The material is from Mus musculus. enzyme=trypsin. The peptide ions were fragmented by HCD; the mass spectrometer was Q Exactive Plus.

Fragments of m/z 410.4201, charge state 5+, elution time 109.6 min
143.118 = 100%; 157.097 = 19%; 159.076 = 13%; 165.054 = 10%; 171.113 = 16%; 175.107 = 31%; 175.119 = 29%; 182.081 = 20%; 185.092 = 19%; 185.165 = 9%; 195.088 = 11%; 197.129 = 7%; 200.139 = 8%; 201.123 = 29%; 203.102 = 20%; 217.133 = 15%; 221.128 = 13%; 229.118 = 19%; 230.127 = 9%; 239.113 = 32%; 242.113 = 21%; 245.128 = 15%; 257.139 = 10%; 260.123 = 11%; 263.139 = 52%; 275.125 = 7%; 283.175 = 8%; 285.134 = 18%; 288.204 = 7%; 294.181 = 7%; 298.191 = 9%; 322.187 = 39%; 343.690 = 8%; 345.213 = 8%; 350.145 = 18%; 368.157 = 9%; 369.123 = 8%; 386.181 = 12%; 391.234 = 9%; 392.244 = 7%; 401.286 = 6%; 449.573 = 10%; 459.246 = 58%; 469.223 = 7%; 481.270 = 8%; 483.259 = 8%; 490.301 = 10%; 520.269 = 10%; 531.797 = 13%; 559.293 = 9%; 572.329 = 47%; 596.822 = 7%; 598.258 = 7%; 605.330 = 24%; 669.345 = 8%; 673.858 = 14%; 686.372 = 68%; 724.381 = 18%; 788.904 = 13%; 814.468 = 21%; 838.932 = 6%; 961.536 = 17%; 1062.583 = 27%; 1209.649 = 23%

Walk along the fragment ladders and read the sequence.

Since the precursor at m/z 410.4201 has charge 5+, its neutral mass is 2047.064 Da.

y ladder, read from the C-terminal end, beginning with water plus a proton (19.018):
y1 175.119: +156.101 = R
y2 322.187: +147.068 = F
y3 459.246: +137.059 = H
y4 572.329: +113.083 = L/I
y5 686.372: +114.043 = N
y6 814.468: +128.096 = K
y7 961.536: +147.068 = F
y8 1062.583: +101.047 = T
y9 1209.649: +147.066 = F
Step from the final y ion to the whole peptide (MH+): 838.42 = an open gap

b ladder (N-terminus first), start = proton (1.007):
b2 203.102: +202.095 = a gap that fits A + M, or T + T (order open)
b3 260.123: +57.021 = G

Across the two ladders, b 260.123 to the complement of y 1209.649: 579.31 = an open gap

Result: <202.095>G<579.31>FTFKNLHFR, incomplete where a mass is shown. L is written for L/I.

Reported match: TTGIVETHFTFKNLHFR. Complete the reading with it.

Gap 202.095 -> TT (202.095)
Gap 579.31 -> IVETH (579.302)
The whole peptide comes to 2047.064 Da, against 2047.064 measured.

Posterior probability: 0.99
Peaks accounted for: y1 at 175.119, y2 at 322.187, y3 at 459.246, y3^2 at 230.127, y4 at 572.329, y5 at 686.372, y5^2 at 343.690, y6 at 814.468, y7 at 961.536, y7^2 at 481.270, y8 at 1062.583, y8^2 at 531.797, y9 at 1209.649, y9^2 at 605.330, y10^2 at 673.858, y10^3 at 449.573, y11^2 at 724.381, y11^3 at 483.259, y12^2 at 788.904, y13^3 at 559.293, b2 at 203.102, b3 at 260.123, y5-NH3 at 669.345, y9-NH3^2 at 596.822, b2-H2O at 185.092, b3-H2O at 242.113, a2 at 175.107, int GI-CO at 143.118, int TG at 159.076, int GI at 171.113, int VE-CO at 201.123, int VE at 229.118, int TH at 239.113, int HF-CO at 257.139, int HF at 285.134, int ETH-H2O at 350.145, int ETH at 368.157, int THF at 386.181